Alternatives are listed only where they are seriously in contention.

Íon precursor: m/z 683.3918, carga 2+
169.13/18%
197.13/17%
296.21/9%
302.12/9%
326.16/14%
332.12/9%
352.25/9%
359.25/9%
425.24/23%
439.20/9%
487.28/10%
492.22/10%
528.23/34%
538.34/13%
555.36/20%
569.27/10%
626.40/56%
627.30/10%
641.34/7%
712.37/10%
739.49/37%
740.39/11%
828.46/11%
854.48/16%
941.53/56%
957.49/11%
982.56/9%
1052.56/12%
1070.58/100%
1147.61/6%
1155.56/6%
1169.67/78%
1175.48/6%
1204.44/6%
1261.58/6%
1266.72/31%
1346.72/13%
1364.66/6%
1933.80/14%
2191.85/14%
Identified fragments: 359.25 y3 +ARL, 555.36 y5 +PV, 626.40 y6 +A, 739.49 y7 +I, 854.48 y8 +D, 941.53 y9 +S, 1070.58 y10 +E, 1169.67 y11 +V, 1266.72 y12 +P, 197.13 b2 +VP, 296.21 b3 +V, 425.24 b4 +E, 627.30 b6 +SD, 740.39 b7 +I, 538.34 y5-NH3, 1052.56 y10-H2O, 169.13 a2, 528.23 internal PVESD
Match: VPVESDIAPVARL
Conf.: firm, 99%
Alternative assignments: none close
Formula: C61H104N16O19; Theoretical neutral mass: 1364.7664 Da; Precursor mass error: +2.0 ppm; Intensity explained: 73%; Bonds covered: 9 of 12; Source protein: Alpha-2-macroglobulin (A2M, Q7SIH1); Organism: Bos taurus; Measured neutral mass: 1364.769 Da

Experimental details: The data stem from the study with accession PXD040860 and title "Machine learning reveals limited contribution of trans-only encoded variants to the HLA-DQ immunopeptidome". The sample derives from Homo sapiens. The sample: run type: fraction series; strain: IHW09093; material: HLA-homozygous B lymphoblastoid cells; medium: RPMI with 15% fetal bovine serum and sodium pyruvate; extract: HLA-DQ-bound peptides (SPVL3 antibody affinity eluate); fraction: RP-HPLC fraction 21. Digestion: none; peptides measured without protease treatment. Acquired on TripleTOF 5600.